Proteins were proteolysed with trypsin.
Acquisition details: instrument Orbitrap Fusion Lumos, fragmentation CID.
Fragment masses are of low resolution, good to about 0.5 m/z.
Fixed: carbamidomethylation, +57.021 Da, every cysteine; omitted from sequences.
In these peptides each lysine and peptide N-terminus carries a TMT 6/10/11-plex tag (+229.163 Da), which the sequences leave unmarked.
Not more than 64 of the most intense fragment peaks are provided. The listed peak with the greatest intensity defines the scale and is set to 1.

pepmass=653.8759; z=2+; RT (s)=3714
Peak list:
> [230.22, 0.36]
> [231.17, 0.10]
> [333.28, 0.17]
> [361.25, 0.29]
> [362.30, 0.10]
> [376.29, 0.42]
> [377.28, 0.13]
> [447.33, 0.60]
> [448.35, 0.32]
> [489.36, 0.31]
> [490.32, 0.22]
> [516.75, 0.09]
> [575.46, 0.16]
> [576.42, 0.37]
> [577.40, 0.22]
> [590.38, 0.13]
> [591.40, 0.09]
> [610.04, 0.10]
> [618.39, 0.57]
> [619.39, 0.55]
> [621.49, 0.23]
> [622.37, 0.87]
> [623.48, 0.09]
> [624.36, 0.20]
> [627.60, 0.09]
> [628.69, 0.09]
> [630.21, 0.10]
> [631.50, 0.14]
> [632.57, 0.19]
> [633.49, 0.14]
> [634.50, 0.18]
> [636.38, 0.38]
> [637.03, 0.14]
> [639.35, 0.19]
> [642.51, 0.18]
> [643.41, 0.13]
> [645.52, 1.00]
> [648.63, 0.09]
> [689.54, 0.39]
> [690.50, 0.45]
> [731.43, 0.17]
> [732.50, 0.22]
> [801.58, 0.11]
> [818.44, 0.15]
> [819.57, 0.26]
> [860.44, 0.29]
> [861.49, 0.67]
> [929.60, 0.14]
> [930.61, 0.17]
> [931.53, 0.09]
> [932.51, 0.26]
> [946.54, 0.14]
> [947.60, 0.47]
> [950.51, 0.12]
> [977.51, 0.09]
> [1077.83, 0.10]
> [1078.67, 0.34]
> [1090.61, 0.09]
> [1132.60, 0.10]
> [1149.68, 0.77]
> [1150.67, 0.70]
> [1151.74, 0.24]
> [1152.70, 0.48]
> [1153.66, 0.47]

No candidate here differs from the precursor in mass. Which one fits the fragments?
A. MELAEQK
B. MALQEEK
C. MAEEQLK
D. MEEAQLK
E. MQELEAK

Pick E, MQELEAK.

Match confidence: firm, 99%
Annotation: 333.28 (a1), 361.25 (b1), 362.30 (b1 13C), 376.29 (y1), 377.28 (y1 13C), 447.33 (y2), 489.36 (b2), 576.42 (y3), 590.38 (a3), 618.39 (b3), 689.54 (y4), 731.43 (b4), 818.44 (y5), 860.44 (b5), 929.60 (y6-NH3), 946.54 (y6)